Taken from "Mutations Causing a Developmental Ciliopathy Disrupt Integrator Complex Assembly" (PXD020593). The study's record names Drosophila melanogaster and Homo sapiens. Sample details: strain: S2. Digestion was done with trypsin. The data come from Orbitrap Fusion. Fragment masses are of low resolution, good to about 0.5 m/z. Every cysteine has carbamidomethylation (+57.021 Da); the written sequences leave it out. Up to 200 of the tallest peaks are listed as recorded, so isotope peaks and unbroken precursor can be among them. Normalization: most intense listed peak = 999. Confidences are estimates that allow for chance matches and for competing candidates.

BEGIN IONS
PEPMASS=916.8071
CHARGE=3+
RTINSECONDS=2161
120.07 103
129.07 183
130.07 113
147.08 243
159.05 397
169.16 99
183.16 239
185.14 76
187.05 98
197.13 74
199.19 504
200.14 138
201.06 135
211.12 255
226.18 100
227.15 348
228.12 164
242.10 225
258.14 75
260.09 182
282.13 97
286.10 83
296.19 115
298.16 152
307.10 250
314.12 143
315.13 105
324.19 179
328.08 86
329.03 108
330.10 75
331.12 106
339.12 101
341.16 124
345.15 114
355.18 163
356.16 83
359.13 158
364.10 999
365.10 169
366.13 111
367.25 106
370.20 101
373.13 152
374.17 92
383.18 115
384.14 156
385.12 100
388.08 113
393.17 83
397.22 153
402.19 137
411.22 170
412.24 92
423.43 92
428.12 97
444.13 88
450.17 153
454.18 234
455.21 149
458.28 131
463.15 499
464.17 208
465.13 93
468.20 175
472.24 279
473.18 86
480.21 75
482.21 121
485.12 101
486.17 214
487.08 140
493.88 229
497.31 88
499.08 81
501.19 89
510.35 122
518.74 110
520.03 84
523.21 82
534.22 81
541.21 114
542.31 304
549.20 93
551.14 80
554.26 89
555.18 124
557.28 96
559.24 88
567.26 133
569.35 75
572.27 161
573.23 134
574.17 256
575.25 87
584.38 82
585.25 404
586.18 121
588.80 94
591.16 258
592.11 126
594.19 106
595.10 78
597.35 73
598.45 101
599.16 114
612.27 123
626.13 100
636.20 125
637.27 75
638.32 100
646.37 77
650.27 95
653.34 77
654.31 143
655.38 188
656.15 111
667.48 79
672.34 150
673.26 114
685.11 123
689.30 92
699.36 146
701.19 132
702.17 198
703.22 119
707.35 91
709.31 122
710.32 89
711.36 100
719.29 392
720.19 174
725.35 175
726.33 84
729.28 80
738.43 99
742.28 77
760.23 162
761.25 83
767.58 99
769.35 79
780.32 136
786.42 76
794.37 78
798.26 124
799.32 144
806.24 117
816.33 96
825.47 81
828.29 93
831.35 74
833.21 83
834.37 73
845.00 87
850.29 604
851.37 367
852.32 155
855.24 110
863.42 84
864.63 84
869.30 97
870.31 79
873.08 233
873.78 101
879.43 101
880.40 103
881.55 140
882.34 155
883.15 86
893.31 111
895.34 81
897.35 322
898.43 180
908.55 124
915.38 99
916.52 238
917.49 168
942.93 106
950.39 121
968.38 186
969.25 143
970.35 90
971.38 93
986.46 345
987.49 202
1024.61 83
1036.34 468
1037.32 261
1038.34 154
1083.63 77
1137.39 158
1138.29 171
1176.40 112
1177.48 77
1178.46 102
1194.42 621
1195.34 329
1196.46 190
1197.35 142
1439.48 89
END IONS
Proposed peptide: LISTAVSGSVAPLLSSAGTWMQQVGCK
Confidence: 0.99
Close rivals: none in contention
Modified residues: only the fixed ones | Chemical formula: C119H198N32O38S2 | Intensity explained: 40% | Bond coverage: 21 of 26 | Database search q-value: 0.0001 | Species: Drosophila melanogaster | Measured neutral mass: 2747.399 Da | Residues whose order the peaks leave open: T4-A5, V10-A11
Peak annotations: 129.07 = y1-H2O, 147.08 = y1, 159.05 = imm W, 199.19 = a2, 227.15 = b2, 286.10 = a3, 307.10 = y2, 314.12 = b3, 364.10 = y3, 365.10 = y3 isotope, 463.15 = y4, 464.17 = y4 isotope, 468.20 = b5-H2O, 486.17 = b5, 542.31 = b12++, 567.26 = b6-H2O, 569.35 = y9++, 574.17 = y5-NH3, 575.25 = y5-NH3 isotope, 585.25 = b6, 586.18 = b6 isotope, 591.16 = y5, 592.11 = y5 isotope, 646.37 = b14-H2O++, 654.31 = b7-H2O, 655.38 = b14++, 672.34 = b7, 711.36 = b8-H2O or y13-H2O++, 719.29 = y6, 720.19 = y6 isotope, 729.28 = b8, 742.28 = b16++, 816.33 = b9, 850.29 = y7, 851.37 = y7 isotope, 897.35 = b10-H2O, 898.43 = b10-H2O isotope, 986.46 = b11, 987.49 = b11 isotope, 1036.34 = y8, 1037.32 = y8 isotope, 1083.63 = b12, 1137.39 = y9, 1176.40 = y10-H2O, 1194.42 = y10, 1195.34 = y10 isotope, 1439.48 = y13